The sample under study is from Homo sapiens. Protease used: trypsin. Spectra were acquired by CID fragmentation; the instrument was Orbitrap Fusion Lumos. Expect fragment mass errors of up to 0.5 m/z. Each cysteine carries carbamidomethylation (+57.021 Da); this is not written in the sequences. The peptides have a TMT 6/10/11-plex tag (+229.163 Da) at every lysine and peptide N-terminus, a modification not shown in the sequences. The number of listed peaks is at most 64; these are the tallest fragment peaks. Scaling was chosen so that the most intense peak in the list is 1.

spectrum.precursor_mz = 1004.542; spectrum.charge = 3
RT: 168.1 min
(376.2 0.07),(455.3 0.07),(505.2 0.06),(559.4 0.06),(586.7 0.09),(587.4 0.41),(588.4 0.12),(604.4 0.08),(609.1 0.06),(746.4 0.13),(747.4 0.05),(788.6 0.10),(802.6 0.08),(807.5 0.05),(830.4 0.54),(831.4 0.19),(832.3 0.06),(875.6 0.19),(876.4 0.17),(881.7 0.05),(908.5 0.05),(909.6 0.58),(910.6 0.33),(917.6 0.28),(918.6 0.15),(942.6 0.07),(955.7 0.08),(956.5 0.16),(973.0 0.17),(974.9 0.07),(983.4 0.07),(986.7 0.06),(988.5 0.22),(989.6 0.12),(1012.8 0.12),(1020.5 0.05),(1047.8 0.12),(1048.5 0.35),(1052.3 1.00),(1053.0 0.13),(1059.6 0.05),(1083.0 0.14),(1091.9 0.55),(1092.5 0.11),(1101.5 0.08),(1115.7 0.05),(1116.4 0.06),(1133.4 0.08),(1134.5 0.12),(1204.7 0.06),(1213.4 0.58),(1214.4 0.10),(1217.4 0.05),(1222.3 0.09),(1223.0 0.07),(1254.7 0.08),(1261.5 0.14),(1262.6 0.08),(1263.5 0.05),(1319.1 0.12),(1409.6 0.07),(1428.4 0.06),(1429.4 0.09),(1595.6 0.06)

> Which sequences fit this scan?
KPPQPPGPCWFCLASPEVEK, probability 99%

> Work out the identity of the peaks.
376.2 is y1 | 455.3 is b4++ | 505.2 is y2 | 559.4 is a1 | 587.4 is b1 | 588.4 is b1 13C | 604.4 is y3 | 802.6 is b10++ | 830.4 is y5 | 831.4 is y5 13C | 909.6 is b4 | 910.6 is b4 13C | 917.6 is y6 | 918.6 is y6 13C | 988.5 is y7 | 1012.8 is b13++ | 1048.5 is b14++ | 1052.3 is y16++ | 1083.0 is b15-NH3++ or b15-H2O++ | 1091.9 is b15++ | 1101.5 is y8 | 1213.4 is y19++ | 1319.1 is b19++

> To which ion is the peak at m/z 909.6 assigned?
Ion b4 is the peak at m/z 909.6: the first 4 residues (KPPQ), charge 1+.

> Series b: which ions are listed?
b1, b4, b10, b13, b14, b15 and b19.

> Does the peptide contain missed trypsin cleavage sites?
Zero.

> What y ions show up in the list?
y1, y2, y3, y5, y6, y7, y8, y16 and y19.